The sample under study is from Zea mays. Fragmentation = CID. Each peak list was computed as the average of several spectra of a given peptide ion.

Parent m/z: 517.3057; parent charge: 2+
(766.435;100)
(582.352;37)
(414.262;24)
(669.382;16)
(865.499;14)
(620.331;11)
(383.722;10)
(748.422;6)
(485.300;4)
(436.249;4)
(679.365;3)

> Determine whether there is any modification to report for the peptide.
None.

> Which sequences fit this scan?
APVPSPAPVAK
Confidence: near certain, 99%

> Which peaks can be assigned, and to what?
y8^2+ 383.722, y4 414.262, internal PAPVA 436.249, y5 485.300, y6 582.352, b7 620.331, y7 669.382, y8-H2O 748.422, y8 766.435, y9 865.499

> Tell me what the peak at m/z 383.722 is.
The ion y8^2+ accounts for m/z 383.722: the last 8 residues (PSPAPVAK), charge 2+.

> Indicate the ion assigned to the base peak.
The peak at m/z 766.435 comes from y8, that is, the last 8 residues (PSPAPVAK), charge 1+.